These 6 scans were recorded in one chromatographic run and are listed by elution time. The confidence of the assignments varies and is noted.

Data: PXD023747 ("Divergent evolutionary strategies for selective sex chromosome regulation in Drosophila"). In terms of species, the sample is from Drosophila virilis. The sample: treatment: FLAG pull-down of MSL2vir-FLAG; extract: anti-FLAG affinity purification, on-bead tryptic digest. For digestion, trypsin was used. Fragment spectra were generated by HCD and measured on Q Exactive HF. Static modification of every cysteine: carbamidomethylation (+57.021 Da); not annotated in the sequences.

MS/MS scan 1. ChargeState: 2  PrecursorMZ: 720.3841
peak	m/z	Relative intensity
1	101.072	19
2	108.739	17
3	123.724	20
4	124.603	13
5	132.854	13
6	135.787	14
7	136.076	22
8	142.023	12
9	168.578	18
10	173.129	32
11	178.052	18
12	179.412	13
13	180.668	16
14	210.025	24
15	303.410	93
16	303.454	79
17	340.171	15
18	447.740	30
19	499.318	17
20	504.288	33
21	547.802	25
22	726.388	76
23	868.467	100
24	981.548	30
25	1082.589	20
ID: QTQTIAAPASAQPR
Match probability: 90%
Next best: -
Mods: none
Precursor error: +0.6 ppm
Bonds covered: 4 of 13
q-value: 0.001
Taxon: Drosophila virilis
Neutral mass: 1438.754 Da
Fragment matches:
| m/z | ion |
|---|---|
| 101.072 | a1 |
| 726.388 | y7 |
| 868.467 | y9 |
| 981.548 | y10 |
| 1082.589 | y11 |

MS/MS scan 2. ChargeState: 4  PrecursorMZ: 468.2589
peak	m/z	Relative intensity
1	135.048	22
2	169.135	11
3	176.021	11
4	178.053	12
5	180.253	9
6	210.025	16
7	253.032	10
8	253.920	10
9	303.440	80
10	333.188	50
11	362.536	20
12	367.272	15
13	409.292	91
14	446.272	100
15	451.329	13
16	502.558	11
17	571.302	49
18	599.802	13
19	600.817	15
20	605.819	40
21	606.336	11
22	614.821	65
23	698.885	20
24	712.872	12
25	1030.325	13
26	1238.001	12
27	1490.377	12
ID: LRTLERENESPVIASR
Match probability: 90%
Next best: -
Mods: none
Precursor error: -0.2 ppm
Bonds covered: 4 of 15
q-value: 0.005
Neutral mass: 1869.006 Da
Fragment matches:
| m/z | ion |
|---|---|
| 333.188 | y3 |
| 446.272 | y4 |
| 571.302 | b9²⁺ |
| 614.821 | b10²⁺ |
| 712.872 | b12²⁺ |

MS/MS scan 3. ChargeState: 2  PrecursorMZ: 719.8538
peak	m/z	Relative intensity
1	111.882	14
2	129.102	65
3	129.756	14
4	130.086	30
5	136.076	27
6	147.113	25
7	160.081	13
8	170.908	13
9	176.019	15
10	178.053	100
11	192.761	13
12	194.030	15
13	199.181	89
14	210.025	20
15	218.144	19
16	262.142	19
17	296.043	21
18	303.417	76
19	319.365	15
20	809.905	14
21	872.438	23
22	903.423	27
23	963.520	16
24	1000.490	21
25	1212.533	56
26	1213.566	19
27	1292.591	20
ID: ILNEMRDQYEK
Match probability: 80%
Next best: -
Neutral mass: 1437.693 Da
Fragment matches:
| m/z | ion |
|---|---|
| 129.102 | y1-H2O |
| 130.086 | y1-NH3 |
| 136.076 | Imm-Y |
| 147.113 | y1 |
| 199.181 | a2 |
| 872.438 | b7 |
| 1000.490 | b8 |
| 1212.533 | y9 |
| 1292.591 | b10 |

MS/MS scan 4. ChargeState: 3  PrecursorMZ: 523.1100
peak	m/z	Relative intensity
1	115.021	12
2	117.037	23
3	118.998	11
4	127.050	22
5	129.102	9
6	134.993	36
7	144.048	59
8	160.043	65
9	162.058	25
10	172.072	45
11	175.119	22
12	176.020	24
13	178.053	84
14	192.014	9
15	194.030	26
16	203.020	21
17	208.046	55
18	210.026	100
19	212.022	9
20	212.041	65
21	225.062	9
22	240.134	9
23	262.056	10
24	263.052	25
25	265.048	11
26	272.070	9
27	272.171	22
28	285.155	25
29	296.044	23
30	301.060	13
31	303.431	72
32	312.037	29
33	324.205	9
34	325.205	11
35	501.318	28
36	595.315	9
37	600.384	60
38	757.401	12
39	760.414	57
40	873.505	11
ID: no peptide assigned
Neutral mass: 1566.308 Da

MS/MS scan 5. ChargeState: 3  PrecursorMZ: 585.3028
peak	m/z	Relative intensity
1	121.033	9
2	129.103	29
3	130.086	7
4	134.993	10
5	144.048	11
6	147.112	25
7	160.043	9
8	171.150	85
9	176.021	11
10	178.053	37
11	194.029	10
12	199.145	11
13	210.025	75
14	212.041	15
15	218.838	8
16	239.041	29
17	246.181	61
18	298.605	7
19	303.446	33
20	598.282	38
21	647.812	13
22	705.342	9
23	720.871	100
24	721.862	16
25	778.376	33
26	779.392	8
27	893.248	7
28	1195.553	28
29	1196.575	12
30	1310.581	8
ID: VVDPFSRKDWYDVK
Match probability: 85%
Next best: -
Mods: none
Precursor error: +1.7 ppm
Bonds covered: 4 of 13
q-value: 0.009
Taxon: Drosophila virilis
Neutral mass: 1752.887 Da
Fragment matches:
| m/z | ion |
|---|---|
| 129.103 | y1-H2O |
| 130.086 | y1-NH3 |
| 147.112 | y1 |
| 171.150 | a2 |
| 199.145 | b2 |
| 246.181 | y2 |
| 720.871 | y11²⁺ |
| 778.376 | y12²⁺ |

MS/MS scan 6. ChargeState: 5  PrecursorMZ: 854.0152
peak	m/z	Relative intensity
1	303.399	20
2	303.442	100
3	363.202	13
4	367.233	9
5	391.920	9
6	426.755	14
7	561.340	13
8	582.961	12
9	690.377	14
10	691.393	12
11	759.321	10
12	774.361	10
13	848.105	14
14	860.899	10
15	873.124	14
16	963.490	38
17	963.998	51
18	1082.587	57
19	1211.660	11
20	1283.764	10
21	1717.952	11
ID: unknown
Neutral mass: 4265.040 Da